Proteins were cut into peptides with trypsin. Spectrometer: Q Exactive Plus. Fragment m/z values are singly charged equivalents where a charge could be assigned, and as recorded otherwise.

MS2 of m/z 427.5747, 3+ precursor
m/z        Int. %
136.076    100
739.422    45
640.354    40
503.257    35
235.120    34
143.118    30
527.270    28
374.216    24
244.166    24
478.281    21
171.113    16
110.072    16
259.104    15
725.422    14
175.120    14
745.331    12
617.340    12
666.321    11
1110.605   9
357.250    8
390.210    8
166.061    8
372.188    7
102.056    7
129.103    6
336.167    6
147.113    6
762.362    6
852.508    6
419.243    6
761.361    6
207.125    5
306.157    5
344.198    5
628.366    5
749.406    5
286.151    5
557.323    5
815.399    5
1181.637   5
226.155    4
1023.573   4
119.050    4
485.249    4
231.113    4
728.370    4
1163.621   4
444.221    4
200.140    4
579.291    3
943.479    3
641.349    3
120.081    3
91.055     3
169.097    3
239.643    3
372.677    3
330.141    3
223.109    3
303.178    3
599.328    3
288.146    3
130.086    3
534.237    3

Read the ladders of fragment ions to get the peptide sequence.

Charge 3+ and m/z 427.5747 put the neutral mass of the precursor at 1279.702 Da.

y series, read from the C-terminus, beginning at water plus a proton (19.018):
y1 175.120: +156.102 = R
y3 390.210: +215.090 = a gap, perhaps N + T, or Q + S
y4 527.270: +137.060 = H
y5 640.354: +113.084 = L/I
y6 739.422: +99.068 = V
y7 852.508: +113.086 = L/I
y9 1023.573: +171.065 = a gap, perhaps G + N
y10 1110.605: +87.032 = S
y11 1181.637: +71.032 = A
What remains between the final y ion and the whole peptide (MH+)? 99.07 = V

These steps get as far as VAS[171.065 Da]LVLH[215.090 Da]R, leaving the gaps open. Each L may be isoleucine.

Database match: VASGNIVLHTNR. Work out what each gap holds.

171.065 Da is GN, whose residues add up to 171.064.
215.090 Da is TN, whose residues add up to 215.091.
Its calculated mass is 1279.700 Da, and the precursor gives 1279.702.

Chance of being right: 99%
Ions assigned: 110.072 -> immonium H, 143.118 -> a2, 171.113 -> b2, 175.120 -> y1, 259.104 -> SGN internal, 330.141 -> ASGN internal, 372.188 -> SGNI internal, 390.210 -> y3, 527.270 -> y4, 640.354 -> y5, 739.422 -> y6, 852.508 -> y7, 1023.573 -> y9, 1110.605 -> y10, 1163.621 -> y11-18, 1181.637 -> y11